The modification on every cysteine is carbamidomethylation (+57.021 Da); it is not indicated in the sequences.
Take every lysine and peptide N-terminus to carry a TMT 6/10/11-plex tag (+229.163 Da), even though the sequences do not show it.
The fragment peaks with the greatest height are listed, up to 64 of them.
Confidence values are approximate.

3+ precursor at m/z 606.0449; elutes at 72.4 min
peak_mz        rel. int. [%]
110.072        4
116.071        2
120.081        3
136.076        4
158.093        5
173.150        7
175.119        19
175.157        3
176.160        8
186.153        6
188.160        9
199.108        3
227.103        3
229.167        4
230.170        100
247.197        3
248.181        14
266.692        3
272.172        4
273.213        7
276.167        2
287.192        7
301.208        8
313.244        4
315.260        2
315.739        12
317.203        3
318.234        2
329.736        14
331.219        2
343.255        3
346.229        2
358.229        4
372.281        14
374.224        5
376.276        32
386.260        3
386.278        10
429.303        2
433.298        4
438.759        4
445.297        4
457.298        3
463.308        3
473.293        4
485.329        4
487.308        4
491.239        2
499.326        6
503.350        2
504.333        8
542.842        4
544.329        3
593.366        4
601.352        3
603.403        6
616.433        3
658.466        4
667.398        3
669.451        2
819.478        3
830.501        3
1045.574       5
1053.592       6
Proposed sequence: AKLPESEVQK (high)
Calculated mass: 1815.1074 Da
Precursor error: +3.0 ppm
Intensity explained: 48%
Backbone bonds with an ion: 8 of 9
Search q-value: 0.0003
Organism: Emiliania huxleyi
Fragment matches:
ion	m/z
whole tag	230.170
a1	273.213
b1	301.208
b2²⁺	329.736
y1	376.276
b3²⁺	386.278
y2-NH3	487.308
b5²⁺	499.326
y2	504.333
b6²⁺	542.842
y3	603.403
b2	658.466
y5	819.478
y7	1045.574

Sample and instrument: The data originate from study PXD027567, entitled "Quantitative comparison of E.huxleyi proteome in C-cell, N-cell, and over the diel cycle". Sample organism: Emiliania huxleyi. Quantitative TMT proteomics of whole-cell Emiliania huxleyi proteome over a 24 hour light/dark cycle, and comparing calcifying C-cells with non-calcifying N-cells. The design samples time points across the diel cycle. Proteolysis: trypsin. MS instrument: Q Exactive HF | fragmentation: HCD.